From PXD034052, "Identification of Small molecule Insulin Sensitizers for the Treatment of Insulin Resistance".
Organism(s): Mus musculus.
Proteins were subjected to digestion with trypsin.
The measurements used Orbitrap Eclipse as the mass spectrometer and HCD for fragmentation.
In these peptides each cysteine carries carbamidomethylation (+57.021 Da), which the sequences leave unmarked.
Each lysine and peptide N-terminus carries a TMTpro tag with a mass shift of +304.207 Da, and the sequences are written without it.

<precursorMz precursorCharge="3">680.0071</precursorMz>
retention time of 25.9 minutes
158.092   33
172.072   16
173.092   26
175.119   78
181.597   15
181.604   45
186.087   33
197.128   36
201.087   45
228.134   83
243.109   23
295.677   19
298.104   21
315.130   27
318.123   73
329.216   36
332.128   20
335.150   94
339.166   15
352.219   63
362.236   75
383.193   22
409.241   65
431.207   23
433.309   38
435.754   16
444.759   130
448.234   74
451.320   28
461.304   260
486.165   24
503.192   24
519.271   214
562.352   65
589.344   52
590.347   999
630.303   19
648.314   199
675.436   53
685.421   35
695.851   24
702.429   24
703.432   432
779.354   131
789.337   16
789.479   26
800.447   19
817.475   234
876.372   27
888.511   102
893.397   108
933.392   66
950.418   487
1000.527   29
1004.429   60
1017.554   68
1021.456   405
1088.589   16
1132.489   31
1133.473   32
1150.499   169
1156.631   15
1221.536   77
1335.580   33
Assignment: GVEINAEAGNMEAICR [99%]
Mods: only the fixed ones | Precursor mass error: +2.5 ppm | Share of listed intensity explained: 88% | Backbone bonds with an ion: 15 of 15 | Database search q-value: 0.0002 | Protein match: Delta-sarcoglycan (Sgcd, P82347) | Measured neutral mass: 2036.999 Da | Order taken from the database: none
Interpreted peaks:
| m/z | ion |
|---|---|
| 158.092 | y1-NH3 |
| 172.072 | int(GN) |
| 173.092 | int(AE-CO) |
| 175.119 | y1 |
| 186.087 | int(NA) |
| 201.087 | int(AE) |
| 228.134 | int(IN) |
| 243.109 | int(AGN) |
| 315.130 | int(NAE) |
| 318.123 | y2-NH3 |
| 332.128 | int(MEA) |
| 335.150 | y2 |
| 362.236 | b1 |
| 431.207 | y3-NH3 |
| 433.309 | a2 |
| 448.234 | y3 |
| 461.304 | b2 |
| 519.271 | y4 |
| 562.352 | a3 |
| 590.347 | b3 |
| 630.303 | y5-H2O |
| 648.314 | y5 |
| 675.436 | a4 |
| 685.421 | b4-H2O |
| 703.432 | b4 |
| 779.354 | y6 |
| 789.479 | a5 |
| 800.447 | b5-NH3 |
| 817.475 | b5 |
| 876.372 | y7-NH3 |
| 888.511 | b6 |
| 893.397 | y7 |
| 933.392 | y8-NH3 |
| 950.418 | y8 |
| 1000.527 | b7-NH3 |
| 1004.429 | y9-NH3 |
| 1017.554 | b7 |
| 1021.456 | y9 |
| 1088.589 | b8 |
| 1132.489 | y10-H2O |
| 1133.473 | y10-NH3 |
| 1150.499 | y10 |
| 1221.536 | y11 |
| 1335.580 | y12 |